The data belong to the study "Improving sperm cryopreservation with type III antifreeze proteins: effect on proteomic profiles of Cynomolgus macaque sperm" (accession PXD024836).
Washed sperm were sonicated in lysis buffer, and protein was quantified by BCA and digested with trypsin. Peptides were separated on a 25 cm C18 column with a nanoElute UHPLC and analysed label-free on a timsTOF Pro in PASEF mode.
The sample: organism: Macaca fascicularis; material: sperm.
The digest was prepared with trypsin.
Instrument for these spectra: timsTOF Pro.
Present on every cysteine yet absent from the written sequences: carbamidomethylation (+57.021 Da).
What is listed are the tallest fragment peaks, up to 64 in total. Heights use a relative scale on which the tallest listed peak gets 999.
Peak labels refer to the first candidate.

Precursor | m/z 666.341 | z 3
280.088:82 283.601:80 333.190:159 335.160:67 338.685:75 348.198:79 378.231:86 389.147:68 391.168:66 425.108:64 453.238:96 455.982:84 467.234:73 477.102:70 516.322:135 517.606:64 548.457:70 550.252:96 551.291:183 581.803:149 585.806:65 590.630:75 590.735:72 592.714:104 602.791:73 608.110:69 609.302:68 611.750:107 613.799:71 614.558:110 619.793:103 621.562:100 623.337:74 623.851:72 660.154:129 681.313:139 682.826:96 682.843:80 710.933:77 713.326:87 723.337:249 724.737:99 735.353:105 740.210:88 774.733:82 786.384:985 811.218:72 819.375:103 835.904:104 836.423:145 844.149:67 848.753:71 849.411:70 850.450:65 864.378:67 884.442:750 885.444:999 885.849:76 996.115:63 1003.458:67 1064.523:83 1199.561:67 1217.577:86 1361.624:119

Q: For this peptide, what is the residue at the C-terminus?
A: It is lysine (K).

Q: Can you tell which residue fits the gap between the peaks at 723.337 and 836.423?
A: The gap is 113.086, which matches leucine or isoleucine (L/I), residue mass 113.084.

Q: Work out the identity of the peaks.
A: y2 +WK = 333.19, y4 +AF = 551.29, y6 +GD = 723.34, y7 +I = 836.42, y9 +DI = 1064.52, y11 +HC = 1361.62, y11^2 = 681.31, y13^2 +PL = 786.38, y14^2 +V = 835.90, y15^2 +P = 884.44, b7-H2O^2 = 378.23, int(PLH) = 348.20, int(CDI) = 389.15

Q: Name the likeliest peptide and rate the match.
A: TKPVPLHCDIIGDAFWK
Confidence: very high
Alternatives: none close

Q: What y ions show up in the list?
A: y2, y4, y6, y7, y9, y11, y13, y14 and y15.

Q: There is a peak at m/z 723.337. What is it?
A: The ion at m/z 723.337 is y6, corresponding to the last 6 residues (GDAFWK), charge 1+.

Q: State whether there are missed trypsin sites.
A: Count: 0.